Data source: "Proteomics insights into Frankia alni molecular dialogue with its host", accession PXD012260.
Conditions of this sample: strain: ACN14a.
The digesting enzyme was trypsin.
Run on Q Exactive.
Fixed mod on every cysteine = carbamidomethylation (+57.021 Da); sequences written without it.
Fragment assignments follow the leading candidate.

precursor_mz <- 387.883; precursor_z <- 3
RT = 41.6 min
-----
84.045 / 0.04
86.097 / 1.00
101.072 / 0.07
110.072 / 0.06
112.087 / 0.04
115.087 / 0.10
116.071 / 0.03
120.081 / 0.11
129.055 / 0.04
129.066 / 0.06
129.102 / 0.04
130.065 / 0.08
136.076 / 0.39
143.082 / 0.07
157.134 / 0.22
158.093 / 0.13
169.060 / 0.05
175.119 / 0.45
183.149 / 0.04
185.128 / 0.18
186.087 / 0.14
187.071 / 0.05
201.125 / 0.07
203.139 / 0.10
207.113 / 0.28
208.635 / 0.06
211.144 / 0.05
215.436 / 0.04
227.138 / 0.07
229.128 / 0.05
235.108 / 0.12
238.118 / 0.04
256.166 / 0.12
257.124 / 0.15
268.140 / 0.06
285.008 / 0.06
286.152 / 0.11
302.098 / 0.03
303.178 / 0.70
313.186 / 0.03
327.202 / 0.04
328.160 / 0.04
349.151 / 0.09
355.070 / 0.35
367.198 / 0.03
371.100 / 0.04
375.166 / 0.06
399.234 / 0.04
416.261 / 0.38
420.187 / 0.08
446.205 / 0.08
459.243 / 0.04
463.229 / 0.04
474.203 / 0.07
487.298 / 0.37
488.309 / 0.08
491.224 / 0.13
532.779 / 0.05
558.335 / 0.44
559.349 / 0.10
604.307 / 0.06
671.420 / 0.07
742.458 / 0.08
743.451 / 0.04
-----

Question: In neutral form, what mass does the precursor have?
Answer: Result 1160.627 Da; calc: (m/z − 1.00728) × 3.

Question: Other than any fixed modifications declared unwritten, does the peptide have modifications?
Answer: No reportable modification.

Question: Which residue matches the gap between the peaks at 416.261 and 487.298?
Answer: They sit 71.037 apart, and that matches alanine (A) (residue mass 71.037).

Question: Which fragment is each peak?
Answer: 84.05 immonium Q-NH3; 86.10 immonium L/I; 101.07 immonium Q; 112.09 immonium R-NH3; 115.09 AA-CO internal; 129.07 GA internal; 136.08 immonium Y; 143.08 AA internal; 157.13 AL-CO internal; 158.09 y1-NH3; 175.12 y1; 185.13 AL internal; 186.09 GQ internal; 207.11 a2; 208.64 y4²⁺; 229.13 y2-NH3; 235.11 b2; 256.17 ALA internal; 257.12 GQA internal; 286.15 y3-NH3; 303.18 y3; 313.19 QAL internal; 327.20 ALAA internal; 349.15 YGQ internal; 399.23 y4-NH3; 416.26 y4; 420.19 b4; 463.23 a5; 474.20 b5-NH3; 487.30 y5; 491.22 b5; 558.34 y6; 604.31 b6; 671.42 y7; 742.46 y8

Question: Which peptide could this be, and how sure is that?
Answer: AYGQALAALGAR
Probability correct: 99%
Other contenders: -

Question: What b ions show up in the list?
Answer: b2, b4, b5 and b6.

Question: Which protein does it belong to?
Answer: Transketolase (TK) (tktB, Q0RP63), residues 280 to 291.

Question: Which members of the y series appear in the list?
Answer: y1, y3, y4, y5, y6, y7 and y8.